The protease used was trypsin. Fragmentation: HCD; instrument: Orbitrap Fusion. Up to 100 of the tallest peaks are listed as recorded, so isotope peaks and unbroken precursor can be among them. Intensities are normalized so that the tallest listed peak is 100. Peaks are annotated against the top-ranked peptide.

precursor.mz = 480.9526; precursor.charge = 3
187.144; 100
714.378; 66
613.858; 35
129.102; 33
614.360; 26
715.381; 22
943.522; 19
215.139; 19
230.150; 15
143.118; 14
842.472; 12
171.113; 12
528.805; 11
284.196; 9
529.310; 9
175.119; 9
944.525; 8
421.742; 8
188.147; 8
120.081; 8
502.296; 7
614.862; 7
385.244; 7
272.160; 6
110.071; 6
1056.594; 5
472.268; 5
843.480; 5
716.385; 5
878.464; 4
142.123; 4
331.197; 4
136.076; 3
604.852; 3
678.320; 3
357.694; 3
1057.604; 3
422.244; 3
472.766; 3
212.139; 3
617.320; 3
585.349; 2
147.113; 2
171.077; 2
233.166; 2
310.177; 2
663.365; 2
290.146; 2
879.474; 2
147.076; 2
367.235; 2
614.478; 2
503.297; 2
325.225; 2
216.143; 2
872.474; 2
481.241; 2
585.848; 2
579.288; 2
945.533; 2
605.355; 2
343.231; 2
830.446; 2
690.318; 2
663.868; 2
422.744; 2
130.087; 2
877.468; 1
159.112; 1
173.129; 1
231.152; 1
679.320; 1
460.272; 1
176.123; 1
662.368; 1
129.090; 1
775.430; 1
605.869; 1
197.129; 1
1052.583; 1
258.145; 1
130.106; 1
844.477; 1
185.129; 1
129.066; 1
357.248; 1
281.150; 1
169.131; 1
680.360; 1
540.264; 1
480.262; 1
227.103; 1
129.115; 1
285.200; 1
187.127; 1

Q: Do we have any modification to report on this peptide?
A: No reportable modification.

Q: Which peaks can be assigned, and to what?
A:
Imm-R: 129.115
int(IG-CO): 143.118
int(IG): 171.113
y1: 175.119
y1 isotope: 176.123
a2: 187.144
a2 isotope: 188.147
b2-H2O: 197.129
int(TK-H2O): 212.139
b2: 215.139
b2 isotope: 216.143
int(TK): 230.150
int(TK) isotope: 231.152
b3: 272.160
int(IGI): 284.196
int(IGI) isotope: 285.200
y2: 290.146
int(LTK-H2O): 325.225
int(LTK): 343.231
a4: 357.248
y6++: 357.694
b4-H2O: 367.235
b4: 385.244
y7++: 421.742
y7++ isotope: 422.244
y7++ 2nd isotope: 422.744
y8++: 472.268
y8++ isotope: 472.766
y4: 502.296
y4 isotope: 503.297
y9++: 528.805
y9++ isotope: 529.310
int(PDLVD): 540.264
y10++: 585.349
y10++ isotope: 585.848
y11-H2O++: 604.852
y11-H2O++ isotope: 605.355
y11++: 613.858
y11++ isotope: 614.360
y11++ 2nd isotope: 614.862
y5: 617.320
y6: 714.378
y6 isotope: 715.381
y6 2nd isotope: 716.385
y7: 842.472
y7 isotope: 843.480
y7 2nd isotope: 844.477
y8: 943.522
y8 isotope: 944.525
y8 2nd isotope: 945.533
y9: 1056.594
y9 isotope: 1057.604

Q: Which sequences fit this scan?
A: TIGILTKPDLVDR
Probability correct: 99%

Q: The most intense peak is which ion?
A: Peak at m/z 187.144, assigned a2: the first 2 residues (TI), charge 1+, minus CO.

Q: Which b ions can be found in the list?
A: b2, b3 and b4.